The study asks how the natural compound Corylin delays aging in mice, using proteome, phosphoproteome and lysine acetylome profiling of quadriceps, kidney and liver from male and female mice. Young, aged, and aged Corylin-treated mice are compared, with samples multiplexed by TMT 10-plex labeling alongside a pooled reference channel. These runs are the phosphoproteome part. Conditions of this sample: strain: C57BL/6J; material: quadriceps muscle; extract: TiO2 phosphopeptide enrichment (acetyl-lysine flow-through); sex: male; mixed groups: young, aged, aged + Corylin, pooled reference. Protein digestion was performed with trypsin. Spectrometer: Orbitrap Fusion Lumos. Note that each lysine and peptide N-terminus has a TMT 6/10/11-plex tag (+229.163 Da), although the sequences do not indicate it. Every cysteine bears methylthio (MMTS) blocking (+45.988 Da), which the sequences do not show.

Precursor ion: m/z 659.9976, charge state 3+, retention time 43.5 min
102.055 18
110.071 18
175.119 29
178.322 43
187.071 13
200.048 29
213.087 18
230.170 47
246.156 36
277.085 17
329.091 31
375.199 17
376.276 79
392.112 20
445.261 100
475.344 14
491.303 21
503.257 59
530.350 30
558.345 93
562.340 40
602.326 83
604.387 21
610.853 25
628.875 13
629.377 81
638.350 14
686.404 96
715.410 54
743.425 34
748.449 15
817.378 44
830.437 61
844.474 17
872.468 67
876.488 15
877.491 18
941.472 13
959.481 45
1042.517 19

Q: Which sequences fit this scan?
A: {"SQIQGEM[Oxidation]EDIVQEAR": "very high"}

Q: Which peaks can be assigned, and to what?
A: 102.055 imm E, 175.119 y1, 187.071 internal GE, 230.170 tag ion, 246.156 y2, 277.085 internal EM[Oxidation], 375.199 y3, 392.112 internal M[Oxidation]ED, 445.261 b2, 503.257 y4, 530.350 a3, 558.345 b3, 602.326 y5, 686.404 b4, 715.410 y6, 743.425 b5, 830.437 y7, 844.474 a6, 872.468 b6, 941.472 y8-H2O, 959.481 y8, 1042.517 y9-CH4SO

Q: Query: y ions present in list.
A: y1, y2, y3, y4, y5, y6, y7 and y8.

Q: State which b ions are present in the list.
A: b2, b3, b4, b5 and b6.